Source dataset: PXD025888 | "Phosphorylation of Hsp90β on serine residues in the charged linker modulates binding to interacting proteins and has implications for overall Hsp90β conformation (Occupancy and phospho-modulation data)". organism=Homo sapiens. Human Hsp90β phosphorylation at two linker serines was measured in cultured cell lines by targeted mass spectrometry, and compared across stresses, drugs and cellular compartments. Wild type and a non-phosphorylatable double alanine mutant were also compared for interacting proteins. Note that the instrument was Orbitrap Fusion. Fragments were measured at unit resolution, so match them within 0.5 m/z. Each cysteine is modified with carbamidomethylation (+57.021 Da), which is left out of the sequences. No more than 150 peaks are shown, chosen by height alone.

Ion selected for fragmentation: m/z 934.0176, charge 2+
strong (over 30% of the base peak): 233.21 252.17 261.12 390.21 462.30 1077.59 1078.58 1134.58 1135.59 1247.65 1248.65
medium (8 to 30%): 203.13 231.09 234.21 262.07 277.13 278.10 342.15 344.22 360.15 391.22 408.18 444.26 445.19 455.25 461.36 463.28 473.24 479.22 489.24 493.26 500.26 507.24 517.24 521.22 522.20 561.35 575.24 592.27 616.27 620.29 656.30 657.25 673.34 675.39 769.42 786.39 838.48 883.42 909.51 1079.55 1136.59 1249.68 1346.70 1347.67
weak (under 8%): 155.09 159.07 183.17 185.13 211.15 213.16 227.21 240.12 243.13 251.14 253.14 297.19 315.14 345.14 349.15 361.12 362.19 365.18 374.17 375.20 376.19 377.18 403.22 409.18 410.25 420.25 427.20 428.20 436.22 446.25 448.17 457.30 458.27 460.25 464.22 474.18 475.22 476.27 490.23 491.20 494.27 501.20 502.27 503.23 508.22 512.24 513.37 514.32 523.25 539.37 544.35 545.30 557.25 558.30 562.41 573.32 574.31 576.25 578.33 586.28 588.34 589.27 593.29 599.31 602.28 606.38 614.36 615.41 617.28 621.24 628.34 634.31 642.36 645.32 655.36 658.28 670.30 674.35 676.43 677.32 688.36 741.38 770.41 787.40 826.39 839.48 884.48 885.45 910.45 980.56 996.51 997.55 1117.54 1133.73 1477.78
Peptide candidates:
1. LFEMVLGPAAYNVPLPK(+8.01) - 99%
Modified residues: a heavy SILAC label on K17; Elemental formula: C83[13C]6H139N17[15N]2O22S; Precursor error: +0.1 ppm; Intensity explained: 56%; From protein: MICOS complex subunit MIC60 (IMMT, Q16891); Observed mass: 1866.021 Da; Residues the ladder does not order: L1-F2
Annotated peaks:
155.09 → y1
252.17 → y2
365.18 → y3
462.30 → y4
561.35 → y5
675.39 → y6
838.48 → y7
909.51 → y8
455.25 → y8²⁺
980.56 → y9
1077.59 → y10
1134.58 → y11
1247.65 → y12
1346.70 → y13
1477.78 → y14
261.12 → b2
390.21 → b3
521.22 → b4
620.29 → b5
444.26 → y4-H2O
445.19 → y4-NH3
544.35 → y5-NH3
1117.54 → y11-NH3
243.13 → b2-H2O
503.23 → b4-H2O
602.28 → b5-H2O
233.21 → a2
362.19 → a3
493.26 → a4
592.27 → a5
391.22 → b3 13C
463.28 → y4 13C
522.20 → b4 13C
562.41 → y5 13C
676.43 → y6 13C
839.48 → y7 13C
910.45 → y8 13C
1078.58 → y10 13C
1135.59 → y11 13C
1248.65 → y12 13C
1347.67 → y13 13C